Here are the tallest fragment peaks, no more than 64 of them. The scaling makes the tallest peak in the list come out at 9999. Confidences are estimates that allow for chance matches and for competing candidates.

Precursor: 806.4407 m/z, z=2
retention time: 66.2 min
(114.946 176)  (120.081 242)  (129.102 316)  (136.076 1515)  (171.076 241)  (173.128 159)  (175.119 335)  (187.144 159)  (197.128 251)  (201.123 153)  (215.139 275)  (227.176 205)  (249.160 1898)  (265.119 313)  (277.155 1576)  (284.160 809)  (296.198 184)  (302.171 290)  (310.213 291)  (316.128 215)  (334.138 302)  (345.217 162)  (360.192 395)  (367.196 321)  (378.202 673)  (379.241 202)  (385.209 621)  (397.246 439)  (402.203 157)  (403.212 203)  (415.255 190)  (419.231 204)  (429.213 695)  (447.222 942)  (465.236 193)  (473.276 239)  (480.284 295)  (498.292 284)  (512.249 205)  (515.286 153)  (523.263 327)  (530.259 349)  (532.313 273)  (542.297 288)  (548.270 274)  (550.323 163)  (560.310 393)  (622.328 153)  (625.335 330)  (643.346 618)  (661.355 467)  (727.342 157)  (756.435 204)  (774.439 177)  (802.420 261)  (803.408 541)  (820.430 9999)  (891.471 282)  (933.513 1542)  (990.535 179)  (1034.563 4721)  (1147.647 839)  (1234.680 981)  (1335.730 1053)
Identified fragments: y1+ +R at 175.12; y4+ +FNS at 523.26; y5+ +V at 622.33; y7+ +PT at 820.43; y8+ +I at 933.51; y9+ +T at 1034.56; y10+ +I at 1147.65; y11+ +S at 1234.68; y12+ +T at 1335.73; b2+ +LY at 277.16; b3+ +T at 378.20; b4+ +S at 465.24; y7-H2O+ at 802.42; y7-NH3+ at 803.41; y7-NH3++ at 402.20; b3-H2O+ at 360.19; b4-H2O+ at 447.22; b5-H2O+ at 560.31; b6-H2O+ at 661.36; b7-H2O+ at 774.44; a2+ at 249.16; int(SI-CO) at 173.13; int(IT-CO) at 187.14; int(IT-H2O) at 197.13; int(SI) at 201.12; int(IT) at 215.14; int(YT) at 265.12; int(TSI-H2O) at 284.16; int(TSI) at 302.17; int(SITI) at 415.26; imm(F) at 120.08; imm(Y) at 136.08
Candidates, best first: {"LYTSITIPTVFNSR": "very high, 99%"}
Modifications: none
Molecular formula: C74H118N18O22
Theoretical neutral mass: 1610.8668 Da
Precursor error: +0.0 ppm
Matched intensity: 78%
Cleavages seen: 9 of 13
Observed mass: 1610.867 Da
Order taken from the database: L1-Y2, P8-T9, F11-S13

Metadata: Sampled organism(s): Maribacter sp. MAR_2009_72. Experimental condition: strain: MAR_2009_72 (DSM 29384); material: cells; medium: HaHa_100V with 0.3 g/L casamino acids; treatment: galactose; dose: 2 g/L; time: harvest at OD600 0.25. Cleaved with trypsin. Mass spectrometer Q Exactive HF, fragmentation HCD.